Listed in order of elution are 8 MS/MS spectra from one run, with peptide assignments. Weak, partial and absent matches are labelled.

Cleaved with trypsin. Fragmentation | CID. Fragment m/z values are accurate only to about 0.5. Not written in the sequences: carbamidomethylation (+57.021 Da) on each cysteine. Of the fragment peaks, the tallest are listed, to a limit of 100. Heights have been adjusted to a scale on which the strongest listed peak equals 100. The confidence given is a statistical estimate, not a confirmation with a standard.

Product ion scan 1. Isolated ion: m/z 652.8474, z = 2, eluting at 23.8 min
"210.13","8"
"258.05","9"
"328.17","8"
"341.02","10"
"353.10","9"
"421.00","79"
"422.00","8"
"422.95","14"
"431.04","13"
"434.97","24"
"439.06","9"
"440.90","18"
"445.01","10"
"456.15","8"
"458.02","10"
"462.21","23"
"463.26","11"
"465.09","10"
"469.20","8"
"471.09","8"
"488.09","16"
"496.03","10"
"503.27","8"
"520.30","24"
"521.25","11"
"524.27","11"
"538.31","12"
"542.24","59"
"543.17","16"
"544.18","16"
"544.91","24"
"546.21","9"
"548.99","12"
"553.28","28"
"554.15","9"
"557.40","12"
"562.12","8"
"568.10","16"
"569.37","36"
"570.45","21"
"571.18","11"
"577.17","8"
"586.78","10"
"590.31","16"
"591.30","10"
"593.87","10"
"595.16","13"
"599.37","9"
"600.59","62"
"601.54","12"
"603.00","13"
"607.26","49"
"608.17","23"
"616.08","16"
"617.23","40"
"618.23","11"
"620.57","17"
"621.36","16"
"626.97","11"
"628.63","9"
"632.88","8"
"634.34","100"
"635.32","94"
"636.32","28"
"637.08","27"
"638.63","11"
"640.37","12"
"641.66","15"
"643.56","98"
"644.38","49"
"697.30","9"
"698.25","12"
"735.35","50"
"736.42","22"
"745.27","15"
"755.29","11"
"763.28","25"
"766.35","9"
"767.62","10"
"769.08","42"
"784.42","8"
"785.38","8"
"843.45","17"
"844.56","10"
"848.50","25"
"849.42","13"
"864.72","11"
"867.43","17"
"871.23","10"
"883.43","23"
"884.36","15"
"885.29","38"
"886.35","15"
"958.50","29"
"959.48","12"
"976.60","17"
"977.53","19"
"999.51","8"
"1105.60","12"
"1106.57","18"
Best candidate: VVEQLQSGSASAK selected as M+1 (99%)
Modifications: none
Calculated monoisotopic mass: 1302.6779 Da
Labelled peaks: 463.26: y(5), 520.30: y(6), 607.26: y(7), 735.35: y(8), 848.50: y(9), 976.60: y(10), 1105.60: y(11), 603.00: y(12)^2+, 328.17: b(3), 569.37: b(5), 784.42: b(7), 999.51: b(10), 503.27: y(6)-NH3, 590.31: y(7)-NH3, 958.50: y(10)-H2O, 643.56: parent-H2O^2+, 521.25: y(6) 13C, 608.17: y(7) 13C, 736.42: y(8) 13C, 849.42: y(9) 13C

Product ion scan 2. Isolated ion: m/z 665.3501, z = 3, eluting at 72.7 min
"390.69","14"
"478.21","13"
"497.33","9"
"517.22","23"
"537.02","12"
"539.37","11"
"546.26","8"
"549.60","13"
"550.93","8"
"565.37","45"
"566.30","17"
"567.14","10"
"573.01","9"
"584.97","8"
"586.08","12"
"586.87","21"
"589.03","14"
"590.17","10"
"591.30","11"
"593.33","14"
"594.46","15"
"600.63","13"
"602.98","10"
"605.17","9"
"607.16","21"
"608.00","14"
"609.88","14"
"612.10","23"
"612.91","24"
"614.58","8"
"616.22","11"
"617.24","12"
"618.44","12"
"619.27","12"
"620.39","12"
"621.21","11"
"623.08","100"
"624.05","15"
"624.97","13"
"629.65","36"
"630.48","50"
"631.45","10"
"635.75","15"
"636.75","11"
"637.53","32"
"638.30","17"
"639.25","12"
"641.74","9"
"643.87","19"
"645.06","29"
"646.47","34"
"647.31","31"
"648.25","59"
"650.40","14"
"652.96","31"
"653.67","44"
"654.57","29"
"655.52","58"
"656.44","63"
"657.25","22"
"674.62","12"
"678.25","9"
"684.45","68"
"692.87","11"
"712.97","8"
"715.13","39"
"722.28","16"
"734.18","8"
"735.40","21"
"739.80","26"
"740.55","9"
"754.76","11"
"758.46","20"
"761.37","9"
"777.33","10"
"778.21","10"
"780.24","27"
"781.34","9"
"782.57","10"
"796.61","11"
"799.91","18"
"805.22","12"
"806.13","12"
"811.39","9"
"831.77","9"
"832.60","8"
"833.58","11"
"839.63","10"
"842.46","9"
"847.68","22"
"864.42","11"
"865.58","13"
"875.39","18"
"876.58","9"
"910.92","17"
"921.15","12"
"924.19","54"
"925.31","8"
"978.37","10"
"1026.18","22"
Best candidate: AGLAALNLGYAGGEAVSTMVK selected as M+1 (95%) or AGLAALN(+0.98)LGYAGGEAVSTMVK (5%)
A deamidated peptide is hard to tell from a heavier isotope of the unmodified one.
Modifications: none
Calculated monoisotopic mass: 1992.0350 Da
Labelled peaks, taking the likeliest candidate: 478.21: y(4), 735.40: y(7), 864.42: y(8), 978.37: y(10), 497.33: b(6), 537.02: b(12)^2+, 629.65: b(14)^2+, 715.13: b(16)^2+, 758.46: b(17)^2+, 924.19: b(20)^2+, 656.44: b(15)-H2O^2+, 565.37: y(5) or b(13)^2+

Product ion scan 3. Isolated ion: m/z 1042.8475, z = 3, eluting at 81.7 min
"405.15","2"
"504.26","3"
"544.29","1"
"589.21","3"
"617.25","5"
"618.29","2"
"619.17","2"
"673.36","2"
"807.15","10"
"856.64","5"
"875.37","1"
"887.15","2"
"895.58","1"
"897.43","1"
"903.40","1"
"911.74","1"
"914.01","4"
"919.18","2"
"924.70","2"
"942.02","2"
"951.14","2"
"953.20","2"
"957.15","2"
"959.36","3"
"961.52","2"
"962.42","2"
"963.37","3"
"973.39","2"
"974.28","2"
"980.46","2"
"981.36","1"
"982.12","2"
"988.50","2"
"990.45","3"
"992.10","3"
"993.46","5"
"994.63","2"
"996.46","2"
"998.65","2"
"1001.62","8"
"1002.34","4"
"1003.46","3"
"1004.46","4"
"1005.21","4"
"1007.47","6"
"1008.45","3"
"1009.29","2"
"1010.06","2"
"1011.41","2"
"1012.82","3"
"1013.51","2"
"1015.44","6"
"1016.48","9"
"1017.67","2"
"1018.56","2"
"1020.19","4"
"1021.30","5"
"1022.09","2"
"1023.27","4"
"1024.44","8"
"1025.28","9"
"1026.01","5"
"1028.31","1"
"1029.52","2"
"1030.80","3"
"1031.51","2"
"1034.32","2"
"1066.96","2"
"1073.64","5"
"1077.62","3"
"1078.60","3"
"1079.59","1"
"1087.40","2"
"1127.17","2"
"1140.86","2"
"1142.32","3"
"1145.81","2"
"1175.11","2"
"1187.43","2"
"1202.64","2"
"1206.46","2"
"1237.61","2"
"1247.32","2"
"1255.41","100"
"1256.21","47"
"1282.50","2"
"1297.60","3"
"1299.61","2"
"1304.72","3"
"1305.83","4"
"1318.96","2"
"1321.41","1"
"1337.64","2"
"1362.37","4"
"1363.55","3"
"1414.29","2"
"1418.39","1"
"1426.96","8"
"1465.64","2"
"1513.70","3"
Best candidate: ICEDVPEELDVDVPGLSERPINVFMPR selected as M+1 (99%)
Modifications: only the fixed ones
Calculated monoisotopic mass: 3124.5209 Da
Labelled peaks: 807.15: y(14)^2+, 856.64: y(15)^2+, 914.01: y(16)^2+, 1021.30: y(18)^2+, 1142.32: y(20)^2+, 1255.41: y(22)^2+, 1304.72: y(23)^2+, 1426.96: y(25)^2+, 617.25: b(5), 1513.70: b(13), 618.29: b(5) 13C

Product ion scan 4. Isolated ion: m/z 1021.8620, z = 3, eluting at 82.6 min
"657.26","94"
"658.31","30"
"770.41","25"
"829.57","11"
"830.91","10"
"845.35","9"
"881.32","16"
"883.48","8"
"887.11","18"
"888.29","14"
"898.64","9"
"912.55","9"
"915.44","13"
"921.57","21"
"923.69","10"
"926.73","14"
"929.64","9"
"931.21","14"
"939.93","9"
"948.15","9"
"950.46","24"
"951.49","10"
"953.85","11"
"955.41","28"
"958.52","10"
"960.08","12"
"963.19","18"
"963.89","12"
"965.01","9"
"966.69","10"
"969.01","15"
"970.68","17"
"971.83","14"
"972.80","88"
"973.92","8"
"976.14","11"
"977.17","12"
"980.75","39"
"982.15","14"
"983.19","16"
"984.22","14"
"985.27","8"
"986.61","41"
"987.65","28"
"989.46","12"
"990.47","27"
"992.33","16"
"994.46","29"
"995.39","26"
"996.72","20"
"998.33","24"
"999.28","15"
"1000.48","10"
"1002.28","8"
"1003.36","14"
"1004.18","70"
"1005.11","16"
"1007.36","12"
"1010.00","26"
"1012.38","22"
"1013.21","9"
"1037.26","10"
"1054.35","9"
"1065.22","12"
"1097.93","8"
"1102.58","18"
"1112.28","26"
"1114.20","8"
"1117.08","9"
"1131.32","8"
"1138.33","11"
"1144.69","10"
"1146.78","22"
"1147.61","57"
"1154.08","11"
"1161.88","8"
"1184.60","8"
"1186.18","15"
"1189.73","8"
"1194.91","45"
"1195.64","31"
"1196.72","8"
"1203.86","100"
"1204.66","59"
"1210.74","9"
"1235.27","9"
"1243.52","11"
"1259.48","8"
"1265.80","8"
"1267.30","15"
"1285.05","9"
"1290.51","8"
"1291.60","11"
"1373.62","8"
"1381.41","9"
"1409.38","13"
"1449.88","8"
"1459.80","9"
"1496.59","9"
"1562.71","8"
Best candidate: VTVFQQPHYLANFVQSTFNALPADQVK selected as M+1 (50%)
Labelled peaks: 657.26: y(6), 770.41: y(7), 955.41: y(9), 1102.58: y(10), 1290.51: y(12), 982.15: y(18)^2+, 887.11: b(15)^2+, 980.75: b(17)^2+, 1203.86: b(21)^2+, 1409.38: b(25)^2+, 1195.64: b(10)-H2O, 658.31: y(6) 13C, 1196.72: b(10)-H2O 13C

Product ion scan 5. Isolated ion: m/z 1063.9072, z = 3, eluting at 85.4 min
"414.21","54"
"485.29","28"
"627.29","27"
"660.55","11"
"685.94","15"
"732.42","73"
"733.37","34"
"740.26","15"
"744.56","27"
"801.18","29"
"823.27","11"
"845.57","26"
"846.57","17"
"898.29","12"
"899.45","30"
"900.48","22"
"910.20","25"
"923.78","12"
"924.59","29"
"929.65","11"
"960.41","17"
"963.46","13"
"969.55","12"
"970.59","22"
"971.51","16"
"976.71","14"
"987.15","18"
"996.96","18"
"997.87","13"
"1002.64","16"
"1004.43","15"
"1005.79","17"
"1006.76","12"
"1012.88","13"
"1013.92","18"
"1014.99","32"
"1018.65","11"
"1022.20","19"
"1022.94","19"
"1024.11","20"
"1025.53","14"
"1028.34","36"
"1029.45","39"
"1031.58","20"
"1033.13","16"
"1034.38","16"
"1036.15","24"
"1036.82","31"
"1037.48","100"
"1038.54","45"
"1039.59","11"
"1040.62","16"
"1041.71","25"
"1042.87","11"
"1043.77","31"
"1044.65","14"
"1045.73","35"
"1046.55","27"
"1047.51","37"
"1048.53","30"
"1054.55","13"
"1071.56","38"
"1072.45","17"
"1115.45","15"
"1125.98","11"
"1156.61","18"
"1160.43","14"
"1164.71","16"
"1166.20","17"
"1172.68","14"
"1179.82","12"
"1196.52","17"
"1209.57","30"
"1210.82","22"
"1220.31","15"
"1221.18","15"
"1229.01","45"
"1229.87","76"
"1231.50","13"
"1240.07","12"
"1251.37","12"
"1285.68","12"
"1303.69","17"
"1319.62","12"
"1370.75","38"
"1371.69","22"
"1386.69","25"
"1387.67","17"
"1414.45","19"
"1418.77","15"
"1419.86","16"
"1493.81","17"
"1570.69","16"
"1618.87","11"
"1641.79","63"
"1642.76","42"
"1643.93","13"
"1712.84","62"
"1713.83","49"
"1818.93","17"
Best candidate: IVLAASGVDHNELVSIAEPLLSDIPTATGTGK selected as M+1 (90%)
Modifications: none
Calculated monoisotopic mass: 3187.6976 Da
Labelled peaks: 732.42: y(8), 960.41: y(10), 1047.51: y(11), 1160.43: y(12), 1370.75: y(14), 685.94: y(14)^2+, 1570.69: y(16), 1240.07: y(24)^2+, 963.46: b(10), 1319.62: b(13), 660.55: b(13)^2+, 1418.77: b(14), 1618.87: b(16), 1818.93: b(18), 910.20: b(18)^2+, 1014.99: b(20)^2+, 1071.56: b(21)^2+, 1115.45: b(22)^2+, 1172.68: b(23)^2+, 1229.01: b(24)^2+, 1414.45: b(28)^2+, 1220.31: b(24)-H2O^2+, 845.57: y(9) or b(17)^2+, 733.37: y(8) 13C, 1048.53: y(11) 13C, 1371.69: y(14) 13C, 1419.86: b(14) 13C

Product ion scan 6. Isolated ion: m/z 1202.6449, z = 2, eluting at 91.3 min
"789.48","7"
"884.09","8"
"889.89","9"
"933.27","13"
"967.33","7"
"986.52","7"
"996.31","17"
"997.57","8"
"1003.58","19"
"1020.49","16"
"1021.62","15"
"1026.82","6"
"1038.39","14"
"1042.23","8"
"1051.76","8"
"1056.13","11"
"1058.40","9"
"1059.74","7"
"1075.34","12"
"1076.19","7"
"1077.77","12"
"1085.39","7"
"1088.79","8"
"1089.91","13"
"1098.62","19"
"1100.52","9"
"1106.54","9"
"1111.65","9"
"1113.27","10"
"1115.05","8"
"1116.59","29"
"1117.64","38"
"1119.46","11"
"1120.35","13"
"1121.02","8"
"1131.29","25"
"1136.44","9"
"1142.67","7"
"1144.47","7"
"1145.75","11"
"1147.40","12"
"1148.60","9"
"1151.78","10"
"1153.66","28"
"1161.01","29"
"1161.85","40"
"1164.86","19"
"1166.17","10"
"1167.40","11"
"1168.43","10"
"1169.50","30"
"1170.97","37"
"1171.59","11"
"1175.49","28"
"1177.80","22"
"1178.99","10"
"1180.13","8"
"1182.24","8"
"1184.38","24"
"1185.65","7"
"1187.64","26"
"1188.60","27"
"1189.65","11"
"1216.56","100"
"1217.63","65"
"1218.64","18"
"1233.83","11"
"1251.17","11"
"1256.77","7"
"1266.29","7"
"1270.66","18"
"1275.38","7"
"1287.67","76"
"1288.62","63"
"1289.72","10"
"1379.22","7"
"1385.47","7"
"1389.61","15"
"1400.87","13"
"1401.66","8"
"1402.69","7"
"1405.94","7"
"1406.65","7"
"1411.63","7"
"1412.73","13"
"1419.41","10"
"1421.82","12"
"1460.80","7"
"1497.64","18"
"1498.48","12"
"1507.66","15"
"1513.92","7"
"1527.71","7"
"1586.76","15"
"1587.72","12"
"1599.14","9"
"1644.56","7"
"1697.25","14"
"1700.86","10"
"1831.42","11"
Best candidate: TSLISAMLGEIAPVSGSDTSVVIR selected as M+1 (50%) or TSLISAMLGEIAPVSGSDTSVVLR selected as M+1 (50%)
Leucine and isoleucine cannot be told apart here.
Labelled peaks, taking the likeliest candidate: 1020.49: y(10), 1119.46: y(11), 1216.56: y(12), 1287.67: y(13), 1400.87: y(14), 1586.76: y(16), 1051.76: y(21)^2+, 1151.78: y(23)^2+, 1003.58: b(10), 1116.59: b(11), 1187.64: b(12), 1527.71: b(16), 1270.66: y(13)-NH3, 1142.67: y(23)-H2O^2+, 1098.62: b(11)-H2O, 1256.77: a(13), 1217.63: y(12) 13C, 1288.62: y(13) 13C, 1587.72: y(16) 13C

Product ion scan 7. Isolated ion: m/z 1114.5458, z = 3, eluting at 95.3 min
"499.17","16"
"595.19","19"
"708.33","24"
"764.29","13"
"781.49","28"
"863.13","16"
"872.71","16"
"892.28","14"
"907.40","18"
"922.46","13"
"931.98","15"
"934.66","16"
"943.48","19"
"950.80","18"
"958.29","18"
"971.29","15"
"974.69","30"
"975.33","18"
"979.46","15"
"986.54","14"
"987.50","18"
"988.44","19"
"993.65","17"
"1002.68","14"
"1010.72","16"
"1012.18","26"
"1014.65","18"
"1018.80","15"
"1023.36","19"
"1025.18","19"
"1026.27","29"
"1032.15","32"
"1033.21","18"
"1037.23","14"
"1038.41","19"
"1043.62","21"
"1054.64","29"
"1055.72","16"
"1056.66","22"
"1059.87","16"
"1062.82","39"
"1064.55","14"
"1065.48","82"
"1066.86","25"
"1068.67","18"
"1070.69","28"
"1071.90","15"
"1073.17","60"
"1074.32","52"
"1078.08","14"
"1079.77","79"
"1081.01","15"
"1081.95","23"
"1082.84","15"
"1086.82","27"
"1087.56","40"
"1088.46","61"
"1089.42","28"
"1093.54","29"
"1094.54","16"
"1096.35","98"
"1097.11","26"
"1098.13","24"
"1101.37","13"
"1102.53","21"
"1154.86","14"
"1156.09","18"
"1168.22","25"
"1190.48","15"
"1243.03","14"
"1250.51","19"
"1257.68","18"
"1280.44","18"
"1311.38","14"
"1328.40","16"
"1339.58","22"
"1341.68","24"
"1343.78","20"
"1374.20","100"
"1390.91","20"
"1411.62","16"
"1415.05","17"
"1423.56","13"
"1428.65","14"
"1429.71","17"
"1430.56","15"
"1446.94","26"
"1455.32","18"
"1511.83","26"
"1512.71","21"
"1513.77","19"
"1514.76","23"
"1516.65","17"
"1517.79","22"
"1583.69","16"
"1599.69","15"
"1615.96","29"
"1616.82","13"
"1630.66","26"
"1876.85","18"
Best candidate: APTATILIDEADGASSGATNDLYDAAQLYLGSR selected as M+1 (75%)
Labelled peaks: 595.19: y(5), 708.33: y(6), 907.40: y(8), 1093.54: y(10), 958.29: y(18)^2+, 1037.23: y(20)^2+, 1065.48: y(21)^2+, 781.49: b(8), 1096.35: b(11), 1339.58: b(14), 986.54: b(21)^2+, 1455.32: b(29)^2+, 1511.83: b(30)^2+, 1583.69: b(32)^2+, 1250.51: b(13)-H2O, 1094.54: y(10) 13C

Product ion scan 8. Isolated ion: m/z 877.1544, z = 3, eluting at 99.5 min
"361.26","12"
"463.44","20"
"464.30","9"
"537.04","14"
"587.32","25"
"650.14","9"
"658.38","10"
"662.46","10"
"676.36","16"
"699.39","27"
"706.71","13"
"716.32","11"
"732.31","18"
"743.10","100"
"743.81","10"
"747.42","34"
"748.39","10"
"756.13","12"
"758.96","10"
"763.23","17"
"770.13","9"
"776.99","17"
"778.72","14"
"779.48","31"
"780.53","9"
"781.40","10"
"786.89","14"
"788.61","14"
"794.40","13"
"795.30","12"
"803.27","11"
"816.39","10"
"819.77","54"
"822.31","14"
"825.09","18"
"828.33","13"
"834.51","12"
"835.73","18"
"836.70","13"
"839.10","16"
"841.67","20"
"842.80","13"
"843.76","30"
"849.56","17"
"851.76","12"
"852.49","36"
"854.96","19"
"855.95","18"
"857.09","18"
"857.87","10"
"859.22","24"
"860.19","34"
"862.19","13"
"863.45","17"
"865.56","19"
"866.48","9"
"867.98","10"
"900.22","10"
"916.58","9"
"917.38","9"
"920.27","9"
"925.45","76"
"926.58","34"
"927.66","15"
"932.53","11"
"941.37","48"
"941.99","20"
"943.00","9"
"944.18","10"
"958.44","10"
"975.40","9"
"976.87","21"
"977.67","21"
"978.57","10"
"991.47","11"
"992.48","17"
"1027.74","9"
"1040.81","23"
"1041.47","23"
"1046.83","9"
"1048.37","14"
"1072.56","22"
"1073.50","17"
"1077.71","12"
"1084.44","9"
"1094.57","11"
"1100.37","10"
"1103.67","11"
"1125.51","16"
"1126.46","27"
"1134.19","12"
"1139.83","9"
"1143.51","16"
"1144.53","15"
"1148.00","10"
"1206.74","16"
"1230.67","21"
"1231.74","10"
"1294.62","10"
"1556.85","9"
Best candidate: AYVTLQAPLSVSPDIFPIGAILGER selected as M+2 (99%)
Modifications: none
Calculated monoisotopic mass: 2626.4370 Da
Labelled peaks: 361.26: y(3), 587.32: y(5), 658.38: y(6), 828.33: y(8), 925.45: y(9), 463.44: y(9)^2+, 1072.56: y(10), 699.39: y(13)^2+, 743.10: y(14)^2+, 941.37: y(18)^2+, 1040.81: y(20)^2+, 676.36: b(6), 747.42: b(7), 1230.67: b(12), 1077.71: b(21)^2+, 1134.19: b(22)^2+, 748.39: b(7) 13C, 926.58: y(9) 13C, 1073.50: y(10) 13C, 1231.74: b(12) 13C